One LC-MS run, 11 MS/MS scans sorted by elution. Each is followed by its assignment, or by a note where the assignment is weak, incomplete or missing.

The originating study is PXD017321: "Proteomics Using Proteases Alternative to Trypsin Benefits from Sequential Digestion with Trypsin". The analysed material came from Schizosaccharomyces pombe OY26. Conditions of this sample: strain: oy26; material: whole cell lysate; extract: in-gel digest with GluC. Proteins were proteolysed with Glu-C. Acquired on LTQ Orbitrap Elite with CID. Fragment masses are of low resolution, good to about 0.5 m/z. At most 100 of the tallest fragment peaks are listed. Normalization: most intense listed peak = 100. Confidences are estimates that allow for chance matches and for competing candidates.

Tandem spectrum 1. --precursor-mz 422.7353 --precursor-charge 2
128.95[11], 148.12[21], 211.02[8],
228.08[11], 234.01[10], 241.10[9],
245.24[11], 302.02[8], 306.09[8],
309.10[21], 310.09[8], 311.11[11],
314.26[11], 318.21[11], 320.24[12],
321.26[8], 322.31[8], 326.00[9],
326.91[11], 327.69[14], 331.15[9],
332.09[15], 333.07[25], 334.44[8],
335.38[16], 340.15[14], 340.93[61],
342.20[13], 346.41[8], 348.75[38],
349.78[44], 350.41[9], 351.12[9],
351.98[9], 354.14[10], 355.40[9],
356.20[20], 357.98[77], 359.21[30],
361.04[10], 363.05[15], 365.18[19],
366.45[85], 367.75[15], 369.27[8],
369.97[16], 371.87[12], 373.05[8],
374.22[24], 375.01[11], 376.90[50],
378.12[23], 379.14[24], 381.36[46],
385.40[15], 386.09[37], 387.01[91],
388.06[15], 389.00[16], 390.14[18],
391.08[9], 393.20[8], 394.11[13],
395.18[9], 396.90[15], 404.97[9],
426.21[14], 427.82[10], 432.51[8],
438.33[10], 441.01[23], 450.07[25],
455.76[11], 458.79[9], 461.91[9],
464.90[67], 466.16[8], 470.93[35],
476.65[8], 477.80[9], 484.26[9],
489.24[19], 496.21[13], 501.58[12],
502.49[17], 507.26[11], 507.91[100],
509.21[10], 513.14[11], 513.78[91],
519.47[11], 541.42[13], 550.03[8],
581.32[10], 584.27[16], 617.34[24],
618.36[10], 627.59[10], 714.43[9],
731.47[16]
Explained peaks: no assignments
Top candidate: no confident match
Measured neutral mass: 843.456 Da

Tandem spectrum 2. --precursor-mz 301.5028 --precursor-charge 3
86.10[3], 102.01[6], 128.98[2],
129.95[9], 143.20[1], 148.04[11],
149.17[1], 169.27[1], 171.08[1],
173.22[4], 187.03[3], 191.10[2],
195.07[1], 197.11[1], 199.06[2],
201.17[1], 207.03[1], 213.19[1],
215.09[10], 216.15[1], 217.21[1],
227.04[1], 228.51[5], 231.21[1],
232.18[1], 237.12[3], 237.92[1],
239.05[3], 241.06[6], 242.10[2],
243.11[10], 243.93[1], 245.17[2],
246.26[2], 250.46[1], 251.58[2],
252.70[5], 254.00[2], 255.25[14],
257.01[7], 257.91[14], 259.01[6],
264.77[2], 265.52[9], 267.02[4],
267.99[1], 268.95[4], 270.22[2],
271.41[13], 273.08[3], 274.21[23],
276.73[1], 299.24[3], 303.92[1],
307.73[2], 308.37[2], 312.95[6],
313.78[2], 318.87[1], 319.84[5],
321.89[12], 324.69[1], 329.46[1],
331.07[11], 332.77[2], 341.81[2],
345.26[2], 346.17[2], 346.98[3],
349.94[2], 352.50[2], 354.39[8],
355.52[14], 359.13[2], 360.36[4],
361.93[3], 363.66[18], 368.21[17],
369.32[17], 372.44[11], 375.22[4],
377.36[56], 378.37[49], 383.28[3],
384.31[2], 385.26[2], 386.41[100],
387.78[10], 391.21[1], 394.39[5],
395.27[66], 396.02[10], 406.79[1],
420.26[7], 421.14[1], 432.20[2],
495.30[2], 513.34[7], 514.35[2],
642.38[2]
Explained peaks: 148.04 (y1); 245.17 (y2); 368.21 (b3-NH3); 385.26 (b3); 387.78 (y7²⁺)
Top candidate: KKKSADPE
Posterior probability: 60%
Other possibilities: KKQQELE, probability 30%
Measured neutral mass: 901.487 Da

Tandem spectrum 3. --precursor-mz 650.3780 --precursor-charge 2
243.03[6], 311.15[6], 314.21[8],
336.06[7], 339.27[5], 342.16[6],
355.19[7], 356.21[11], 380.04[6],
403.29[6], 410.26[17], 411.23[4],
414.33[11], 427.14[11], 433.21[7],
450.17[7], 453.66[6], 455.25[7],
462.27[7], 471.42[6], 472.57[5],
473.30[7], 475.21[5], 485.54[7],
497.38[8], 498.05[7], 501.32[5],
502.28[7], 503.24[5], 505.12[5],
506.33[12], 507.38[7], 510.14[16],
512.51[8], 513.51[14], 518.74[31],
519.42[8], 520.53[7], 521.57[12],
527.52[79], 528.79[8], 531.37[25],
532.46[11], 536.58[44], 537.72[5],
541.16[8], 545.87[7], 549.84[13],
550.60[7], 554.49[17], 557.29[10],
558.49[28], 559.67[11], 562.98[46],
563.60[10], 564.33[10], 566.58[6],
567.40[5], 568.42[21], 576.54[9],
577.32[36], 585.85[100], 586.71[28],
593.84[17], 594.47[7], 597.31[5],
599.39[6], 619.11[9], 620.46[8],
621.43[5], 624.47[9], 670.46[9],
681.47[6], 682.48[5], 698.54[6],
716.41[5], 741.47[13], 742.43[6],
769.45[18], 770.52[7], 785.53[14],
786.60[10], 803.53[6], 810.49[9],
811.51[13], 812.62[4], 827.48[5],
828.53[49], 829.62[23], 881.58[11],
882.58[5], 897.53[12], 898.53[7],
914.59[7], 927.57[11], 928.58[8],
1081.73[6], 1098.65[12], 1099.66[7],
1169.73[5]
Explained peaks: 339.27 (b4-NH3); 356.21 (b4); 403.29 (y3); 427.14 (a5); 455.25 (b5); 527.52 (b10²⁺); 531.37 (y4); 532.46 (y4 M+1); 558.49 (y10²⁺); 577.32 (b11²⁺); 593.84 (y11²⁺); 670.46 (y5-NH3); 741.47 (y6-NH3 or a8); 769.45 (b8); 770.52 (b8 M+1); 827.48 (y7-H2O); 897.53 (b9); 898.53 (b9 M+1); 927.57 (y8-NH3); 1098.65 (y10-NH3); 1099.66 (y10-NH3 M+1); 1169.73 (y11-NH3)
Top candidate: IAGNVSARKRVE
Posterior probability: 99%
Theoretical neutral mass: 1298.7419 Da
Matched intensity: 28%
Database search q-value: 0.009
Protein's organism: Schizosaccharomyces pombe
Measured neutral mass: 1298.741 Da

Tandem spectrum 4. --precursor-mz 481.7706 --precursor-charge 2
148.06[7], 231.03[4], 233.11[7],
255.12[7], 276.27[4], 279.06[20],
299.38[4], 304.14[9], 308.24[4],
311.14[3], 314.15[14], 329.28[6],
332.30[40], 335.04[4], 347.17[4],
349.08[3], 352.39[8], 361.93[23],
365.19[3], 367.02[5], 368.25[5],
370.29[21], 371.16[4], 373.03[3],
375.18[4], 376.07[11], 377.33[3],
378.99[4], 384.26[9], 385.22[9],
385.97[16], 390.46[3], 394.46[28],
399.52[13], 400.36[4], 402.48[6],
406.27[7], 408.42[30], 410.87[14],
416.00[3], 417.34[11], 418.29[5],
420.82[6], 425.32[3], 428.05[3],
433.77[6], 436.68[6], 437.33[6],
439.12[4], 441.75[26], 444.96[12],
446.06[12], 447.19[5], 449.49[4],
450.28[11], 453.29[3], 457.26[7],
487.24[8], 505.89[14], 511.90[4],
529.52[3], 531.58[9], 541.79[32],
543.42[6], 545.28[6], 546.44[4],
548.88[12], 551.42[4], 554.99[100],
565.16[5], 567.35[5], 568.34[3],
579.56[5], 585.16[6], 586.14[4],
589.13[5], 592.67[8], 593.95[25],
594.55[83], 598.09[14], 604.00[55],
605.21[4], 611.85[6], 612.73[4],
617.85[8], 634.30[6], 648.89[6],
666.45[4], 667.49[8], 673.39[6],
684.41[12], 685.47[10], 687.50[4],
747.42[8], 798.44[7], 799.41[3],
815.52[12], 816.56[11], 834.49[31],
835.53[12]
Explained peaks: 148.06 (y1); 279.06 (y2); 311.14 (b3-H2O); 329.28 (b3); 408.42 (b7²⁺); 457.26 (b4); 567.35 (b5-H2O); 634.30 (y5); 666.45 (b6-H2O); 667.49 (b6-NH3); 684.41 (b6); 747.42 (y6); 798.44 (b7-NH3); 799.41 (b7-NH3 M+1); 815.52 (b7); 834.49 (y7); 835.53 (y7 M+1)
Top candidate: KSIKQVME
Posterior probability: 98%
Theoretical neutral mass: 961.5267 Da
Matched intensity: 17%
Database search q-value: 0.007
Protein's organism: Schizosaccharomyces pombe
Measured neutral mass: 961.527 Da

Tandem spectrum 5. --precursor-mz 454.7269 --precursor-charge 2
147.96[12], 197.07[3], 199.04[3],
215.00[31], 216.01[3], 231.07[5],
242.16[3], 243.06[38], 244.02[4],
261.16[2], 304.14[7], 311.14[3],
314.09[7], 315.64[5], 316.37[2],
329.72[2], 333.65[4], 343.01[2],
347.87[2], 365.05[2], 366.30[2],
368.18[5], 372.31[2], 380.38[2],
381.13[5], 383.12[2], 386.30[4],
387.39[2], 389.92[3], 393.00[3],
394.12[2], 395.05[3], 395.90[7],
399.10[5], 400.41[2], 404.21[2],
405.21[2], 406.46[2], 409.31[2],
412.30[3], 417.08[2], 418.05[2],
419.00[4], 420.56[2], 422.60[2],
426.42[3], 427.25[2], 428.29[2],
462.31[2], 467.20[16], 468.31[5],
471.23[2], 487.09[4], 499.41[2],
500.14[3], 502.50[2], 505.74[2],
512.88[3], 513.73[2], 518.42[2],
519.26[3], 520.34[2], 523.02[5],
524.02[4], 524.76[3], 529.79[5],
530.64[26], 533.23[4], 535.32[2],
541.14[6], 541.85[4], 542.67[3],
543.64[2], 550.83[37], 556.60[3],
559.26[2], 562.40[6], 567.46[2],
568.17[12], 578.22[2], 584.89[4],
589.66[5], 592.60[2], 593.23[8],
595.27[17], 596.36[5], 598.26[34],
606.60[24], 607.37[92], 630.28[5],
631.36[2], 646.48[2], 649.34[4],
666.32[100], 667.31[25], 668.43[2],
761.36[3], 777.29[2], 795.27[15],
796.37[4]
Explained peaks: 147.96 (y1); 215.00 (a2); 243.06 (b2); 304.14 (y2); 314.09 (b3); 467.20 (y3); 468.31 (y3 M+1); 578.22 (y4-NH3); 595.27 (y4); 596.36 (y4 M+1); 666.32 (y5); 667.31 (y5 M+1); 761.36 (b6); 777.29 (y6-H2O); 795.27 (y6); 796.37 (y6 M+1)
Top candidate: IEAQYRE
Posterior probability: 95%
Theoretical neutral mass: 907.4399 Da
Matched intensity: 38%
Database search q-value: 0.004
Protein's organism: Schizosaccharomyces pombe
Measured neutral mass: 907.439 Da

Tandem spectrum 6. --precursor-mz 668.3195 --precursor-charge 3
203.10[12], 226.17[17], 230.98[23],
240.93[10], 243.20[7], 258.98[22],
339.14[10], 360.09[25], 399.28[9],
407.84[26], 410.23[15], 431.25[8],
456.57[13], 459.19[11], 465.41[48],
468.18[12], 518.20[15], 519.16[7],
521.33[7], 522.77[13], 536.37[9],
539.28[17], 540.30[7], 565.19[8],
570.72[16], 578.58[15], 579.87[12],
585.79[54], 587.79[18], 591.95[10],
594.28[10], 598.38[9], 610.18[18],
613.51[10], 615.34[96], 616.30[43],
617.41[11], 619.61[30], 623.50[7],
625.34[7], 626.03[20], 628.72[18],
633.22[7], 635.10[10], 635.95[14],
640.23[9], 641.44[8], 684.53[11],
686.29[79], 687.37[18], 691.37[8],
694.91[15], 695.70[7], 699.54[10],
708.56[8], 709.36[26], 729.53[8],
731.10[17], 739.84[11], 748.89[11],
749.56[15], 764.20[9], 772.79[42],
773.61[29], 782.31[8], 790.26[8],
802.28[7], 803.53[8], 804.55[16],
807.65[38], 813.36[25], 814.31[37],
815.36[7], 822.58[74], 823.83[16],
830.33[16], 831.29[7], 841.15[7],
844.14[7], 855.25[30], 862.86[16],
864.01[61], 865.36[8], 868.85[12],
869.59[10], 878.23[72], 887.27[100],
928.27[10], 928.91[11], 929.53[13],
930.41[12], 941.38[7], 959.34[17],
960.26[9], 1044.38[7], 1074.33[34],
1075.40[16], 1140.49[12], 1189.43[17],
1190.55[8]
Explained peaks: no assignments
Top candidate: unidentified
Measured neutral mass: 2001.937 Da

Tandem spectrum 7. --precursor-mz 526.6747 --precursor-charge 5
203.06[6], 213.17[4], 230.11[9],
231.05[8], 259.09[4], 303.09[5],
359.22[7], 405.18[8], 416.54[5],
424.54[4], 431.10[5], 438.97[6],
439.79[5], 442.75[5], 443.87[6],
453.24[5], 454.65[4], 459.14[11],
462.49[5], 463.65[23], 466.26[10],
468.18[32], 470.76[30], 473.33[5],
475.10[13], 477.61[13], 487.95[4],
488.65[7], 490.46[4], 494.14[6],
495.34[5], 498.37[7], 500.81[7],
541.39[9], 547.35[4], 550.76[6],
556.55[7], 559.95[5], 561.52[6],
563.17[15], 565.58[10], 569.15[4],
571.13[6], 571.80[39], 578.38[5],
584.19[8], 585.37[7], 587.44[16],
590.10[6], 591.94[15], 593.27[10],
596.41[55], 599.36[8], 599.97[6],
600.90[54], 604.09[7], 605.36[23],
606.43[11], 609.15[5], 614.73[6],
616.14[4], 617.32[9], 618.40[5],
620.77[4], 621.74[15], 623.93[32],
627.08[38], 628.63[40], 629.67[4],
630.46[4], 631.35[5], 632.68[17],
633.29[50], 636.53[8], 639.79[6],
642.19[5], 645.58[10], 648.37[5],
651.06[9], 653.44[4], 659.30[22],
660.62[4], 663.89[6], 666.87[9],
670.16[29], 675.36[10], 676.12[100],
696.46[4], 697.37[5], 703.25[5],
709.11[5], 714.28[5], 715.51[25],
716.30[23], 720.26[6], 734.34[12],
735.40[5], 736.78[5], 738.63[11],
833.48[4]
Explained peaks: no assignments
Top candidate: unassigned
Measured neutral mass: 2628.337 Da

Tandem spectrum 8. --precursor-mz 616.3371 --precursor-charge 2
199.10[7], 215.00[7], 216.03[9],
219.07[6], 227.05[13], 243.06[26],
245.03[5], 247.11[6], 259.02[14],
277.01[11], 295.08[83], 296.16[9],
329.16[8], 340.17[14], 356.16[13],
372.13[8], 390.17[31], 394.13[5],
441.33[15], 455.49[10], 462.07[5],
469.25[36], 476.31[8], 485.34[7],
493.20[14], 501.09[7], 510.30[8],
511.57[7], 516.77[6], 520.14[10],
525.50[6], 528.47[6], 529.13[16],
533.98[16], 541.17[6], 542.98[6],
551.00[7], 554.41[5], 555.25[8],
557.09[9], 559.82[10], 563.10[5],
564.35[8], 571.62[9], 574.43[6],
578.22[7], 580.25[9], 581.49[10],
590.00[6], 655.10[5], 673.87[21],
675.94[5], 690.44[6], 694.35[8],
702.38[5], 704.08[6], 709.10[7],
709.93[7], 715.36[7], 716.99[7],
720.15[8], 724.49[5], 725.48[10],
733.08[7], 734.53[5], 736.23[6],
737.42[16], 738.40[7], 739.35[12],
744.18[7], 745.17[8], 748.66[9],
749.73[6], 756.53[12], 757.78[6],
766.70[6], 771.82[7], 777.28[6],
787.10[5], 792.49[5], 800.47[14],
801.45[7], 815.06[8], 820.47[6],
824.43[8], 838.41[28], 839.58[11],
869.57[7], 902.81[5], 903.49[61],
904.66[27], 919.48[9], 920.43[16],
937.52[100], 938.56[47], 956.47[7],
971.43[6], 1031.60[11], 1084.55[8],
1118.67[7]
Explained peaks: 277.01 (y2-H2O); 295.08 (y2); 329.16 (b3); 394.13 (y3); 469.25 (b10²⁺); 559.82 (y11²⁺); 578.22 (y5); 580.25 (b6-NH3); 725.48 (b8); 820.47 (b9-H2O); 838.41 (b9); 839.58 (b9 M+1); 903.49 (y9); 904.66 (y9 M+1); 919.48 (b10-H2O); 920.43 (b10-NH3); 937.52 (b10); 938.56 (b10 M+1); 1031.60 (y10); 1084.55 (b11); 1118.67 (y11)
Top candidate: ISKPGNGALVFE
Posterior probability: 98%
Theoretical neutral mass: 1230.6608 Da
Matched intensity: 43%
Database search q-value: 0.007
Protein's organism: Schizosaccharomyces pombe
Measured neutral mass: 1230.660 Da

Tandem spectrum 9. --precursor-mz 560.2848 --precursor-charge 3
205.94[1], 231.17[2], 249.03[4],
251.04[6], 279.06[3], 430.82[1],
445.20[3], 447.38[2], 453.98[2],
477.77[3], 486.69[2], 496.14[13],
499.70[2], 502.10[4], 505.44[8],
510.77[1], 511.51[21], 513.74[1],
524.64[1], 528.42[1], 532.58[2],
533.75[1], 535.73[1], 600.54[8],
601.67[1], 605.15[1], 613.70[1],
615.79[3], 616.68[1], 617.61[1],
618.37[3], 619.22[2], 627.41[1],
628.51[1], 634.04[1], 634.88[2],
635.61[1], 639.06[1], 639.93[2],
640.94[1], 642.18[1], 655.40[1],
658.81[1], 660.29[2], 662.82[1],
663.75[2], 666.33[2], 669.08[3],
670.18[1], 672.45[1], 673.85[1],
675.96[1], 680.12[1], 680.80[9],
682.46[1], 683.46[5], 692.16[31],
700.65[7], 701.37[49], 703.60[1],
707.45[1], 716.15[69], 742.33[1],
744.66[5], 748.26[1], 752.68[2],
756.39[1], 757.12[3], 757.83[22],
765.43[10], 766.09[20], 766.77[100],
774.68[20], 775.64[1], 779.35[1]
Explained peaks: 249.03 (y2); 251.04 (a2); 279.06 (b2); 511.51 (b13³⁺); 600.54 (b10²⁺); 615.79 (y10²⁺); 680.80 (b11²⁺); 716.15 (b12²⁺); 757.83 (b13-NH3²⁺ or b13-H2O²⁺); 765.43 (y13-H2O²⁺); 766.77 (b13²⁺); 774.68 (y13²⁺)
Top candidate: MFGLVRRPLEC(cam)ATE
Posterior probability: 98%
Theoretical neutral mass: 1677.8331 Da
Matched intensity: 55%
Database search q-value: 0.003
Protein's organism: Schizosaccharomyces pombe
Measured neutral mass: 1677.833 Da

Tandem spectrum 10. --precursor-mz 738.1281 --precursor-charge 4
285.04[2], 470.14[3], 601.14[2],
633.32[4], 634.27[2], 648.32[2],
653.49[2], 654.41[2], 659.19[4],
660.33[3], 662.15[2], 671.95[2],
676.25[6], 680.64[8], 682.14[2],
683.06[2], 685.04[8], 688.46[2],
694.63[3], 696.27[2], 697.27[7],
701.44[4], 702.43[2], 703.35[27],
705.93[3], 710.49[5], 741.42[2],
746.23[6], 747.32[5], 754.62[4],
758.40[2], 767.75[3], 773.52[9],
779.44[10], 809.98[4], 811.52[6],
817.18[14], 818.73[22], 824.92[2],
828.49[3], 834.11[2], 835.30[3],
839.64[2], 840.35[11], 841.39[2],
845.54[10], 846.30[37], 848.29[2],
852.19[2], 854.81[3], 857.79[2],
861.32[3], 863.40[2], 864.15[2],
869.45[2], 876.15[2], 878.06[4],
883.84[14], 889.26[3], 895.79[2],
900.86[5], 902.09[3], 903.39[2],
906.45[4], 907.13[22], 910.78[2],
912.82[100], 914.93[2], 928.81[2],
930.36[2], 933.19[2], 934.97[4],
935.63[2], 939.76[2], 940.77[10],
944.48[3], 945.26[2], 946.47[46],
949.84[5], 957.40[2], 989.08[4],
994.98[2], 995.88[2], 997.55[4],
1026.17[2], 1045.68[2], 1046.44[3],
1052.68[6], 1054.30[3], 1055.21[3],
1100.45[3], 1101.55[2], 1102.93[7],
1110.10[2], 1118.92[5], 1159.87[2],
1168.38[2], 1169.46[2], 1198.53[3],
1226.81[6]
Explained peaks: 285.04 (y2); 470.14 (y4); 633.32 (y5); 634.27 (y5 M+1); 703.35 (y18³⁺); 779.44 (y20³⁺); 817.18 (y21³⁺); 818.73 (y14²⁺); 846.30 (y7); 883.84 (y23³⁺); 912.82 (y24³⁺); 946.47 (y25³⁺)
Top candidate: ITSLSLVKDQNDKPRGFGFVNYANHE
Posterior probability: 98%
Theoretical neutral mass: 2948.4781 Da
Matched intensity: 47%
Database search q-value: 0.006
Protein's organism: Schizosaccharomyces pombe
Measured neutral mass: 2948.483 Da

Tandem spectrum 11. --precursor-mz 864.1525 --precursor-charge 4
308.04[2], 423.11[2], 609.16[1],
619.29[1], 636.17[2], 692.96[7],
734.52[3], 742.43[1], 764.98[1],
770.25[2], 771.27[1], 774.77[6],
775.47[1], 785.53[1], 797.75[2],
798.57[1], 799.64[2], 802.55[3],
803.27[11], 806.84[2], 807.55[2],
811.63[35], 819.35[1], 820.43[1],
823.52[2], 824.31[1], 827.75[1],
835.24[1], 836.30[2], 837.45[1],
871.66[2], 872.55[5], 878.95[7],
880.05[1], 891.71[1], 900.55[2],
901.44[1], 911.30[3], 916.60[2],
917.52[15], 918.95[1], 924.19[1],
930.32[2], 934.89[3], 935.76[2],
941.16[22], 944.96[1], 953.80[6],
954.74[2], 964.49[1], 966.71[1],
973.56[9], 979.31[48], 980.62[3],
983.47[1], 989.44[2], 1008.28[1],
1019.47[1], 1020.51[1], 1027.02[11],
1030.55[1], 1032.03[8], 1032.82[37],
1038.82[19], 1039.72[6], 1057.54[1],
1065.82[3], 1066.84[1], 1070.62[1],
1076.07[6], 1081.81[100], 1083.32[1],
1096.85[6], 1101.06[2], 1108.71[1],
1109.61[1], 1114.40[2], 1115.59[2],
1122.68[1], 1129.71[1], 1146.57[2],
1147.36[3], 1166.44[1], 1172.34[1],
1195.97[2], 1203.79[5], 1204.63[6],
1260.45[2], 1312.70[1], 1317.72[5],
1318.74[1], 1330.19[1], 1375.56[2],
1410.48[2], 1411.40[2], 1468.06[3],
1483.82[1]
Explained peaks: 636.17 (y15³⁺); 692.96 (y17³⁺); 734.52 (y6); 774.77 (b14²⁺); 803.27 (b7-H2O); 917.52 (b8-H2O); 1038.82 (y17²⁺); 1114.40 (y28³⁺); 1146.57 (y19²⁺); 1203.79 (y20²⁺); 1410.48 (y24²⁺)
Top candidate: IVFC(cam)DADNLNTDGIYPGRYTYRDDITKEE
Posterior probability: 95%
Theoretical neutral mass: 3452.5831 Da
Matched intensity: 15%
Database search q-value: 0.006
Protein's organism: Schizosaccharomyces pombe
Measured neutral mass: 3452.581 Da